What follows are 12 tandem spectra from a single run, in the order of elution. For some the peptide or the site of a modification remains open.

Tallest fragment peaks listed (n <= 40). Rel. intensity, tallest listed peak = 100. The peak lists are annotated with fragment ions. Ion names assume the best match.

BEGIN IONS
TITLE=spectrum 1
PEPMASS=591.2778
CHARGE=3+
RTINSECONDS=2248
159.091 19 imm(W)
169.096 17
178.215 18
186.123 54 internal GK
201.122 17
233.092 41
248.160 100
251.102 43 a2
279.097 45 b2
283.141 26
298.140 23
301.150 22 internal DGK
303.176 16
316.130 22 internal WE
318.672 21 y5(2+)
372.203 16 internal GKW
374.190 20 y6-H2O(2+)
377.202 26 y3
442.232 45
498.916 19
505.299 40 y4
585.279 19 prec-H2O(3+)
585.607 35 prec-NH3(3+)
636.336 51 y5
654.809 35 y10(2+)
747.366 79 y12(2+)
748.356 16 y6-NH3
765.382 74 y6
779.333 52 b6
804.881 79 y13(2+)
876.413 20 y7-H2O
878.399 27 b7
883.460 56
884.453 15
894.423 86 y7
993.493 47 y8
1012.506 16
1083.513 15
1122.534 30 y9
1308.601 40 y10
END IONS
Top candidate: YDGKWEVEEMKE(+14.02)SK (0.45); YDGKWEVEEMKESK(+14.02) (0.20); anything else (0.35)
The site of the modification is ambiguous.
Observed mass: 1770.812 Da

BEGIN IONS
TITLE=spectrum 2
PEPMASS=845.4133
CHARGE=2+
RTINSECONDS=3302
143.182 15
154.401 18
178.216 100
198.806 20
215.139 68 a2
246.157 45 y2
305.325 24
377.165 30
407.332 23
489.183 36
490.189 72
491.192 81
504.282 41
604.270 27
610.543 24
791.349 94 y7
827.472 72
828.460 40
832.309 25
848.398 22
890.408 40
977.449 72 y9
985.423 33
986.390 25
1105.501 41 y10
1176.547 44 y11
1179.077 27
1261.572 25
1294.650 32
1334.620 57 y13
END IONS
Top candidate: EILGTAQSVGC(+57.02)NVDGR(+14.02) (0.40); anything else (0.60)
Observed mass: 1688.812 Da

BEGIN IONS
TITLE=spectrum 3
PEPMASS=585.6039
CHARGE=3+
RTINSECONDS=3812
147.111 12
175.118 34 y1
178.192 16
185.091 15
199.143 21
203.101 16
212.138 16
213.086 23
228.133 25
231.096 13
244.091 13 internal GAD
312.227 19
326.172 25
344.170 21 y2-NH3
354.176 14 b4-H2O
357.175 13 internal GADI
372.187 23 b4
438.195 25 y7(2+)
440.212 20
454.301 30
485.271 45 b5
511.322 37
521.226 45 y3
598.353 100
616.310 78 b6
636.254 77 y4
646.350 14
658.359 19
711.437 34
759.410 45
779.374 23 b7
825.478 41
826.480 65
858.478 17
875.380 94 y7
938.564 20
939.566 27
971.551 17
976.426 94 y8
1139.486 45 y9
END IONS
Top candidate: KGADIMYTGT(-18.01)VDC(+57.02)WR (0.85); anything else (0.15)
Theoretical neutral mass: 1753.7916 Da; Mass error: -1.0 ppm; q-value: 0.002; Observed mass: 1753.790 Da; Order not fixed by the main ion series: K1-D4, G9-V11, C13-W14

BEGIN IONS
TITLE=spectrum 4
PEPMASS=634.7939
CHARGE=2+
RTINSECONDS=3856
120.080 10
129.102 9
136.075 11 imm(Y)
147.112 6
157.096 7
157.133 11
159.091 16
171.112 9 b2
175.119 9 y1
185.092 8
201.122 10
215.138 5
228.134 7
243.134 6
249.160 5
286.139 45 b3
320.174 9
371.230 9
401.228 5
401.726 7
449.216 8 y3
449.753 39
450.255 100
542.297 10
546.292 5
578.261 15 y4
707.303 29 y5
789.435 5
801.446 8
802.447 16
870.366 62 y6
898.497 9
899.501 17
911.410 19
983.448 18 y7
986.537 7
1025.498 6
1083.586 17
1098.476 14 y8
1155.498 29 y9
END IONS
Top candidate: LGDLYEEE(+14.02)MR (0.65); LGDLYEEEMR(+14.02) (0.15); anything else (0.20)
The site of the modification is ambiguous.
Observed mass: 1267.573 Da

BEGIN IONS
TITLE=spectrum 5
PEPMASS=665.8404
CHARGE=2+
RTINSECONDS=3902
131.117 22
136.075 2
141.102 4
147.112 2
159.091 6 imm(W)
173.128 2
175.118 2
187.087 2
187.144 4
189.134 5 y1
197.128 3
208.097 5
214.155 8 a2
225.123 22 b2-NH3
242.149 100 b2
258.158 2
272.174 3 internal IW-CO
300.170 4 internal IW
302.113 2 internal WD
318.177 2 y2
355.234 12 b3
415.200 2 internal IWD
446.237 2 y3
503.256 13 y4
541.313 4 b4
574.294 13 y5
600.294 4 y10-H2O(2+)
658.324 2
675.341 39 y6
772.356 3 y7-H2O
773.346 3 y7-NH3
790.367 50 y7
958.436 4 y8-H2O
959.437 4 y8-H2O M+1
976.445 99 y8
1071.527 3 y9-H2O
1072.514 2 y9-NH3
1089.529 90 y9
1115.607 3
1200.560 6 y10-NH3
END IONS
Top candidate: LQIWDTAGQER(+14.02) (0.30); LQLWDTAGQER(+14.02) (0.30); LQIWDTAGQE(+14.02)R (0.25); IQIWDTAGQER(+14.02) (0.10)
Observed mass: 1329.666 Da

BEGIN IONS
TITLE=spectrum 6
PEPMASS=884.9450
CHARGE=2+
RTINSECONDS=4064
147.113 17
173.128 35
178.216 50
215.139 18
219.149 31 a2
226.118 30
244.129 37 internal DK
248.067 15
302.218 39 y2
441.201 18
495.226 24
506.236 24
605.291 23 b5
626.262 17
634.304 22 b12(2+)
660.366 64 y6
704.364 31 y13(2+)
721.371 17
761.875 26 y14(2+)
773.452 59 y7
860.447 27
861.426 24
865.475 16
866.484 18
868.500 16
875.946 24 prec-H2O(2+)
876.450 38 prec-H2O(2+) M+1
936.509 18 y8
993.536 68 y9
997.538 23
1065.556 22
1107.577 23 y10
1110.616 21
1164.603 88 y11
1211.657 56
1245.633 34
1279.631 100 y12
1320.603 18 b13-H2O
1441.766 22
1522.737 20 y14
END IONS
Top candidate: VFDKDGNGYISAAELR(+14.02) (0.75); VFDKDGNGYISAAE(+14.02)LR (0.10)
The site of the modification is ambiguous.
Observed mass: 1767.875 Da

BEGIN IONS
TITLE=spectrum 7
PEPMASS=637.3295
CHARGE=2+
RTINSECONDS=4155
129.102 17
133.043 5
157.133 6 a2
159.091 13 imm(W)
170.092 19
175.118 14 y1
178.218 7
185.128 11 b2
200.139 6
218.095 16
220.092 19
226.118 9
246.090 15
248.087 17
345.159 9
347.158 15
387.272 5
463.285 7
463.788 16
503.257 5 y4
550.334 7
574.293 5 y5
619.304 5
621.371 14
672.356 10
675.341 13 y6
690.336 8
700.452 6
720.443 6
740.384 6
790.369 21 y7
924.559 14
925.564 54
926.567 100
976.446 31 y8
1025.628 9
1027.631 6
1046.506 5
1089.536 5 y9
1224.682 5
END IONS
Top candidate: LAIWDTAGQE(+14.02)R (0.85); anything else (0.15)
Theoretical neutral mass: 1272.6462 Da; Mass error: -1.4 ppm; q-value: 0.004; Observed mass: 1272.644 Da; Order not fixed by the main ion series: L1-A2, G8-E10

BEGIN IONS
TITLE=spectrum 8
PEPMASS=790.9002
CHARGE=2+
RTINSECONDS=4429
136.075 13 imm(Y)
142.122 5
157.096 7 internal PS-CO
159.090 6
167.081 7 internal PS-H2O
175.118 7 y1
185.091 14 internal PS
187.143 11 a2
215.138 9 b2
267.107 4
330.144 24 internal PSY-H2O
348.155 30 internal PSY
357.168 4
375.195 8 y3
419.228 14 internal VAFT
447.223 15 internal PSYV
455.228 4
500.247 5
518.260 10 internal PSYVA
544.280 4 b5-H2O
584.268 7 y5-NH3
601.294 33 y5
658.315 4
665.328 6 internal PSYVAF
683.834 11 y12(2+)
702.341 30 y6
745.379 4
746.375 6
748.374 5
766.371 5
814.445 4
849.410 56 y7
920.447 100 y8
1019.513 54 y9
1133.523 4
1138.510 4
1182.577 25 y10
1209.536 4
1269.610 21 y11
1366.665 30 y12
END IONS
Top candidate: ITPSYVAFTPEGE(+14.02)R (0.80); ITPSYVAFTPE(+14.02)GER (0.05); anything else (0.15)
The site of the modification is ambiguous.
Observed mass: 1579.786 Da

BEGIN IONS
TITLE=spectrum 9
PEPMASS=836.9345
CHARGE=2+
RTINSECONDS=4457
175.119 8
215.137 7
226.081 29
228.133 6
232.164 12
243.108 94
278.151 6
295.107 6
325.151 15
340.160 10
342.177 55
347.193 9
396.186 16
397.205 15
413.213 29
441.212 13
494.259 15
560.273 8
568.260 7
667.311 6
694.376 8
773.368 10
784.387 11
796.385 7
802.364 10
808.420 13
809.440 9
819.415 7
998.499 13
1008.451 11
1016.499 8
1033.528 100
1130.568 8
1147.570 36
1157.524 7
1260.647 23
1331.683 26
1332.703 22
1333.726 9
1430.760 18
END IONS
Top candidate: none found
Observed mass: 1671.854 Da

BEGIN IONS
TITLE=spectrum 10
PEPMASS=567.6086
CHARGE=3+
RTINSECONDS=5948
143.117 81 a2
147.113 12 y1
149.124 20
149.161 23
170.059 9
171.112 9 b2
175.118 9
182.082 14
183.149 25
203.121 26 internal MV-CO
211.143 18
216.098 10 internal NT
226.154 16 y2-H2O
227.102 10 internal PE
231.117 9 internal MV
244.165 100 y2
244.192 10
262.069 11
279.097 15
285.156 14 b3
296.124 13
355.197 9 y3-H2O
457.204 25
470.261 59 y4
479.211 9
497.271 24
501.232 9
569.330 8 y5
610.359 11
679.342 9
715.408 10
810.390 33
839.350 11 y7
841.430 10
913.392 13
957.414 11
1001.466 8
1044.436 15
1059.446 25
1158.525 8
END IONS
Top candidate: GINTLVTYDMVPEPK with an aluminium ion in place of three protons (+23.958 Da); the site is not settled (0.90)
Observed mass: 1699.804 Da

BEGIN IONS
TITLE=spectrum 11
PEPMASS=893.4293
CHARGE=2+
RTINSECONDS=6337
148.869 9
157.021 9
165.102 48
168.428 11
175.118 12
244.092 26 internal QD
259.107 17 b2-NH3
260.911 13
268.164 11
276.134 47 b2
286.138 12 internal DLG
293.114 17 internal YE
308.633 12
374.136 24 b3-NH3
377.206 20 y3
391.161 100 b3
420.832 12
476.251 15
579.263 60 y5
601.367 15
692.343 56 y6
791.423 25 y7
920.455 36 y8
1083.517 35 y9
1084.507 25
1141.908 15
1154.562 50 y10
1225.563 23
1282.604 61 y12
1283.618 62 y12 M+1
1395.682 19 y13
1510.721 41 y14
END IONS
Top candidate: FQDLGAAYEVLSDSE(+14.02)K (0.85); anything else (0.15)
Theoretical neutral mass: 1784.8469 Da; Mass error: -1.6 ppm; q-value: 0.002; Observed mass: 1784.844 Da; Order not fixed by the main ion series: F1-Q2, G5-A6, S12-D13, S14-K16

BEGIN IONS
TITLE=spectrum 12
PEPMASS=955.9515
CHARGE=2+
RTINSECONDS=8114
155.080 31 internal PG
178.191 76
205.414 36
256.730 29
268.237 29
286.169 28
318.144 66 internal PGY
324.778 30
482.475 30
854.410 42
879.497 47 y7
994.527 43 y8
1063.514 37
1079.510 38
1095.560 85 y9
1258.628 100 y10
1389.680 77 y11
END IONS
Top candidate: GFPGYMYTDLATIYE(+14.02)R (0.25); GFPGYMYTDLATIYER(+14.02) (0.10); anything else (0.65)
The site of the modification is ambiguous.
Observed mass: 1909.888 Da

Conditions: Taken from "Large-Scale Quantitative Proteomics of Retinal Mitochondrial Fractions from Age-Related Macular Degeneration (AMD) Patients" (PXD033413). The biological source of the sample is Homo sapiens. Sample conditions: material: retinal pigment epithelium, organelle-enriched fraction; clinical group: early AMD (Minnesota Grading System stage 2). The digestion used trypsin. Instrument | Orbitrap Fusion Lumos.